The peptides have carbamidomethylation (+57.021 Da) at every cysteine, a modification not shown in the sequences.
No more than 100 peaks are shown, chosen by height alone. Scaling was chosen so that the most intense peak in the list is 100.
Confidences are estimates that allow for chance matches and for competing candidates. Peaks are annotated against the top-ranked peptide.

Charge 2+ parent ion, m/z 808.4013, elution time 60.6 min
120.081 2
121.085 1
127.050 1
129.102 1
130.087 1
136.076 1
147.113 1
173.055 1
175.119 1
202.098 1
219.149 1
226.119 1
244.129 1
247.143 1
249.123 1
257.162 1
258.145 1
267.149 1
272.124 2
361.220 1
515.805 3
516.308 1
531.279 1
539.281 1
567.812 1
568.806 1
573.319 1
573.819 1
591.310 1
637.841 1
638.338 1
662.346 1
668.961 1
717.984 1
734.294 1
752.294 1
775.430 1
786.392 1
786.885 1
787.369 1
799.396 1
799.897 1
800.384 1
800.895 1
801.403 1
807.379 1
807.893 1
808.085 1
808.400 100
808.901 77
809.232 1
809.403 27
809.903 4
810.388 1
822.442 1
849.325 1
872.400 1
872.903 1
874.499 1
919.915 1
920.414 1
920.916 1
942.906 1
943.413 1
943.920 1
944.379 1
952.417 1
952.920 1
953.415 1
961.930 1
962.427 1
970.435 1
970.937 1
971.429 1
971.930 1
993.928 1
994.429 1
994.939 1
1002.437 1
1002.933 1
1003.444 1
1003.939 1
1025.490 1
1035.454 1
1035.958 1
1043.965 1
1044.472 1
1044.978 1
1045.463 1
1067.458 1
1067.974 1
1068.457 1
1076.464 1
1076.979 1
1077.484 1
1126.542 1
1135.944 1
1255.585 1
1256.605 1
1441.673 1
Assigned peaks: 808.40 precursor++ | 808.90 precursor++ 13C | 809.40 precursor++ 13C2 | 809.90 precursor++ 13C3 | 515.81 y9++ | 516.31 y9++ 13C | 573.32 y10++ | 175.12 y1+ | 361.22 y3+ | 799.40 precursor-H2O++ | 1255.59 b11+ | 799.90 precursor-H2O++ 13C | 573.82 y10++ 13C | 637.84 y11++ | 775.43 y7+ | 874.50 y8+ | 638.34 y11++ 13C | 1025.49 b9+ | 662.35 y6+ | 591.31 y5+ | 1126.54 b10+ | 257.16 y2-NH3+ | 1441.67 b13+
Putative IDs:
  [Gln->pyro-Glu]-QTEEDRVLATESVR: 99%
Modified residues: cyclisation to pyroglutamate on the N-terminus
Formula: C66H110N20O27
Theoretical neutral mass: 1614.7849 Da
Matched intensity: 86%
Cleavages seen: 10 of 13
Organism: Pristionchus pacificus
Neutral mass: 1614.788 Da
Stretches of unproven order: Q1-E3, S12-V13

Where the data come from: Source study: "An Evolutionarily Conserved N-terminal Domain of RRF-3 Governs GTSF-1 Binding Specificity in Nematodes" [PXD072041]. Organisms in this study: Caenorhabditis briggsae and Pristionchus pacificus. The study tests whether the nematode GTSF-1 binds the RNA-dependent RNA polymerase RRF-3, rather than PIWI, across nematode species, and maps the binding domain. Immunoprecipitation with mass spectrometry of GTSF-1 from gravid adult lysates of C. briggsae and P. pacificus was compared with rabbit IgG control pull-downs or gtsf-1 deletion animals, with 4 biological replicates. Recorded for this sample: material: whole animals (gravid adults); genotype: wild type; treatment: IgG control (rabbit IgG); time: adult; extract: immunoprecipitation. Proteins were proteolysed with trypsin. The fragmentation method was HCD, and the measurements were made on Q Exactive Plus.